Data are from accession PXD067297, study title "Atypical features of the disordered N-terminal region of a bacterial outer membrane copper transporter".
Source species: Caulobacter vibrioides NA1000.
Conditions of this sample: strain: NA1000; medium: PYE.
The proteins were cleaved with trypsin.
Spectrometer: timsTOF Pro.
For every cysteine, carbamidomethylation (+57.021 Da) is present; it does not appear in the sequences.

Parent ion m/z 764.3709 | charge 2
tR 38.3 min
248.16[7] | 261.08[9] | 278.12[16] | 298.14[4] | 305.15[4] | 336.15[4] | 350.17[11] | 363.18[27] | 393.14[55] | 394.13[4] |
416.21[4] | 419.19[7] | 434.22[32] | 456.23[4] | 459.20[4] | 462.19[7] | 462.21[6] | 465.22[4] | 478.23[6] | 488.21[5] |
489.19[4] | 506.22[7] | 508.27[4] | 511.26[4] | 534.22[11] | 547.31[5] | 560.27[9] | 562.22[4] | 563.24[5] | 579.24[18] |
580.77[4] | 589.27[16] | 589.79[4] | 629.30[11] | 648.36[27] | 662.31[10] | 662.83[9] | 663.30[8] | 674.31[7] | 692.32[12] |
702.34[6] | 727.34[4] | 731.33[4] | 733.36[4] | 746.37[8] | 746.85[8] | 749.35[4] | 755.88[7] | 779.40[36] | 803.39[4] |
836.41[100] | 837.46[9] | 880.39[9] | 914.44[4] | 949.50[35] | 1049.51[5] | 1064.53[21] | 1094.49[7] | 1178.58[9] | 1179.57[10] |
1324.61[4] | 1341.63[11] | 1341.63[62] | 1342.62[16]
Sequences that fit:
  SVYNDLGMTLADTK, 99%
PTMs: none; Formula: C65H106N16O24S; Share of listed intensity explained: 68%; Cleavages seen: 11 of 13; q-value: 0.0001; Source protein: Threonine--tRNA ligase (thrS, B8GZS7); Residues: 412-425; Protein's organism: Caulobacter vibrioides; Residues whose order the peaks leave open: S1-V2, T13-K14
Assignments: [(248.16, "y(2)+"), (278.12, "int. YN"), (350.17, "b(3)+"), (363.18, "y(3)+"), (393.14, "int. YND"), (434.22, "y(4)+"), (506.22, "int. YNDL"), (547.31, "y(5)+"), (562.22, "b(5)-NH3+"), (579.24, "b(5)+"), (589.79, "y(11)++"), (648.36, "y(6)+"), (662.31, "y(12)-H2O++"), (674.31, "b(6)-H2O+"), (692.32, "b(6)+"), (731.33, "b(7)-H2O+"), (749.35, "b(7)+"), (779.40, "y(7)+"), (836.41, "y(8)+"), (880.39, "b(8)+"), (949.50, "y(9)+"), (1064.53, "y(10)+"), (1178.58, "y(11)+"), (1179.57, "y(11)+ 13C"), (1324.61, "y(12)-NH3+"), (1341.63, "y(12)+")]